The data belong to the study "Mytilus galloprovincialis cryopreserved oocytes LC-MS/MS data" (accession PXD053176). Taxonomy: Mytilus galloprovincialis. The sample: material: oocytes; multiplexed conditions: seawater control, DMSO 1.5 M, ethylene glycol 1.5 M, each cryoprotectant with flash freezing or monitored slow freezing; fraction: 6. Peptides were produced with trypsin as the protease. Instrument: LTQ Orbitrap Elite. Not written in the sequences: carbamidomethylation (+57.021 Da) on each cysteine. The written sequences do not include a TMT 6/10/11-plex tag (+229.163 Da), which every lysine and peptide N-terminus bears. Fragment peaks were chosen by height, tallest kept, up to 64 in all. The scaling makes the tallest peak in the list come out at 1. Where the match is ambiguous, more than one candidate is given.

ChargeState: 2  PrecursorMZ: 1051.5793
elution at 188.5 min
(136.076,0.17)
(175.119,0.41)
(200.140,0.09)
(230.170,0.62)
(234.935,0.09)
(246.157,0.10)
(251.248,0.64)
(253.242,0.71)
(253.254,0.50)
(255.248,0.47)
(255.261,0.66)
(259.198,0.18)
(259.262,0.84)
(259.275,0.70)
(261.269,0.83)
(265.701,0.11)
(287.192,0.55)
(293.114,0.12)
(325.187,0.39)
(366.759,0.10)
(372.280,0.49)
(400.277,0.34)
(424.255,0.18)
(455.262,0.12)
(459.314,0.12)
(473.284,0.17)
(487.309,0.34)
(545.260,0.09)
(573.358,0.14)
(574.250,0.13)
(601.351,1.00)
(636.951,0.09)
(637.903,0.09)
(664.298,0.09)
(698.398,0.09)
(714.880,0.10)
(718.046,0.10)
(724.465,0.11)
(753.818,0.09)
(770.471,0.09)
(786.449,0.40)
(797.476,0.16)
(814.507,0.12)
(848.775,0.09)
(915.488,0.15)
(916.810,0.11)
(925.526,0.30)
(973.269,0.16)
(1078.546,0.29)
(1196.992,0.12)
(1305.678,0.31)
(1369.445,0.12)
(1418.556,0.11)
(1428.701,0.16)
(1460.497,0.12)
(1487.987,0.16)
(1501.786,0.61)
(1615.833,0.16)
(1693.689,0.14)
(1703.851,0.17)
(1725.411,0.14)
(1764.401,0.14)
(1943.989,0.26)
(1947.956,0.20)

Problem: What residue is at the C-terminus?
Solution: Arginine [R].

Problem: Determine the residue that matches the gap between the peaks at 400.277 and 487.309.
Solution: Subtraction gives 87.032, which matches the residue mass of serine (S) (87.032).

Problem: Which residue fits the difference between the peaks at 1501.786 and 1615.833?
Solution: The gap amounts to 114.047; the matching residue is asparagine (N) at residue mass 114.043.

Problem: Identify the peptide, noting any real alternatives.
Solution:
1. GISNPVQVYEAIENLAR, probability 99%

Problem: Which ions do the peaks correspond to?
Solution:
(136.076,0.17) imm Y
(175.119,0.41) y1
(200.140,0.09) none
(230.170,0.62) tag ion
(234.935,0.09) none
(246.157,0.10) y2
(251.248,0.64) none
(253.242,0.71) none
(253.254,0.50) none
(255.248,0.47) none
(255.261,0.66) none
(259.198,0.18) a1
(259.262,0.84) none
(259.275,0.70) none
(261.269,0.83) none
(265.701,0.11) none
(287.192,0.55) b1
(293.114,0.12) none
(325.187,0.39) int. PVQ
(366.759,0.10) none
(372.280,0.49) a2
(400.277,0.34) b2
(424.255,0.18) int. PVQV
(455.262,0.12) none
(459.314,0.12) a3
(473.284,0.17) y4
(487.309,0.34) b3
(545.260,0.09) none
(573.358,0.14) a4
(574.250,0.13) none
(601.351,1.00) b4
(636.951,0.09) none
(637.903,0.09) none
(664.298,0.09) none
(698.398,0.09) b5
(714.880,0.10) none
(718.046,0.10) none
(724.465,0.11) none
(753.818,0.09) none
(770.471,0.09) none
(786.449,0.40) y7
(797.476,0.16) b6
(814.507,0.12) none
(848.775,0.09) none
(915.488,0.15) y8
(916.810,0.11) none
(925.526,0.30) b7
(973.269,0.16) none
(1078.546,0.29) y9
(1196.992,0.12) none
(1305.678,0.31) y11
(1369.445,0.12) none
(1418.556,0.11) none
(1428.701,0.16) none
(1460.497,0.12) none
(1487.987,0.16) none
(1501.786,0.61) y13
(1615.833,0.16) y14
(1693.689,0.14) none
(1703.851,0.17) none
(1725.411,0.14) none
(1764.401,0.14) none
(1943.989,0.26) none
(1947.956,0.20) none

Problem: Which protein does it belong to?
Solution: Alkylglycerone-phosphate synthase (MGAL_10B028680, A0A8B6D7H3), residues 547 to 563.

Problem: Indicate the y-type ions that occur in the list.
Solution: y1, y2, y4, y7, y8, y9, y11, y13 and y14.